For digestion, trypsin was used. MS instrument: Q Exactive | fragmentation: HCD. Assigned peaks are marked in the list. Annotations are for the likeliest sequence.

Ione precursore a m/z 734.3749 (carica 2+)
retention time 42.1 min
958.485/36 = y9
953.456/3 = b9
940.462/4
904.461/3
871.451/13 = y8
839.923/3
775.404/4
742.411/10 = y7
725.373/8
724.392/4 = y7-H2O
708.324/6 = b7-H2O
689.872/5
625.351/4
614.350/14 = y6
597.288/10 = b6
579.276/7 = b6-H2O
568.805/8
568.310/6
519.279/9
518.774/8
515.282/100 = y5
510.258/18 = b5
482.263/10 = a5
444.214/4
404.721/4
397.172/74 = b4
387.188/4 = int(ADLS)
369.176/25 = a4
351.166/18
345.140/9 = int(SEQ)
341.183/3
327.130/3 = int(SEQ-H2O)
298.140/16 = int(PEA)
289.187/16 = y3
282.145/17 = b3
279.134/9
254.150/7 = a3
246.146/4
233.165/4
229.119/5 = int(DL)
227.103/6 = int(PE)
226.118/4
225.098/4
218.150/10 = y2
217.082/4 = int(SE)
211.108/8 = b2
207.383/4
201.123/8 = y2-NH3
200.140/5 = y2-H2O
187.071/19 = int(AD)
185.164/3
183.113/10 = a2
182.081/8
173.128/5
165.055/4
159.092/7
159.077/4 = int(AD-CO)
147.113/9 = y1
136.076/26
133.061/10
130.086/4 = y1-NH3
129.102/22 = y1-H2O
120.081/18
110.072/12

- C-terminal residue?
  The residue is lysine (K).

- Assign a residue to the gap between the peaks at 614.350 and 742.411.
  The difference is 128.061, which corresponds to glutamine (Q), residue mass 128.059.

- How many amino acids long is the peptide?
  14 residues in total.

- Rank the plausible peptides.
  {"[Gln->pyro-Glu]-QVADLSEQVPEAAK": "99%"}

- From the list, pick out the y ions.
  y1, y2, y3, y5, y6, y7, y8 and y9.

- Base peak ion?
  The signal at m/z 515.282 is annotated y5: the last 5 residues (PEAAK), charge 1+.